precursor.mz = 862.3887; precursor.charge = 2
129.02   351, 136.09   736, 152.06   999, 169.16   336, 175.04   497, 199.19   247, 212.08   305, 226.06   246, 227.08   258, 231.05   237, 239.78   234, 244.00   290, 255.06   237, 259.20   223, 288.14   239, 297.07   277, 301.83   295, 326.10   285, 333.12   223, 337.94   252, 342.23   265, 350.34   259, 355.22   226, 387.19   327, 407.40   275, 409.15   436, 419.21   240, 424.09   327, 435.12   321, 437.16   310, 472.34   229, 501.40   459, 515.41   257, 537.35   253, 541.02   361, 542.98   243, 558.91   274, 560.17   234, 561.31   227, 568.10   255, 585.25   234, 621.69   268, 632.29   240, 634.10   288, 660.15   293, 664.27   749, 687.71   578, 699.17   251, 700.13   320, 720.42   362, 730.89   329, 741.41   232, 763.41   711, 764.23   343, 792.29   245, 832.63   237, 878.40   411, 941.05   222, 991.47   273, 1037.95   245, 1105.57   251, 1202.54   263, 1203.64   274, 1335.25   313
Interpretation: [Gln->pyro-Glu]-QENS[Phospho]PNLDVYNVIR, 99%
PTMs: cyclisation to pyroglutamate on the N-terminus and phosphorylation on S4 | Molecular formula: C71H111N20O28P | Theoretical neutral mass: 1722.7614 Da | Precursor error: +0.8 ppm | Cleavages seen: 10 of 13 | Protein match: Layilin (Layn, Q8C351) | Protein positions: 283-296 | Organism: Mus musculus | Measured neutral mass: 1722.763 Da
Ion assignments: y(5) (664.27), imm Y (136.09), y(6) (763.41), y(1) (175.04), y(4) (501.40), y(7) (878.40), y(6) isotope (764.23), y(3) (387.19), b(4)-H3PO4 (424.09), y(8) (991.47), y(10) (1202.54), b(3)-NH3 (337.94), y(9) (1105.57), y(2) (288.14)

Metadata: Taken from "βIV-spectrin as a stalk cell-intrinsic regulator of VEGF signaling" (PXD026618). Material from Mus musculus was analysed. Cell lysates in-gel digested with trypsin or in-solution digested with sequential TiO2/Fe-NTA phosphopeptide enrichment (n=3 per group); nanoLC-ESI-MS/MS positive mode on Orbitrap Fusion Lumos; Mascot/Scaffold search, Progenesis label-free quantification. Recorded for this sample: material: endothelial cells; extract: phosphopeptide enrichment, TiO2. The instrument in this experiment was Orbitrap Fusion Lumos. Low-resolution MS/MS; allow 0.5 m/z on fragment masses.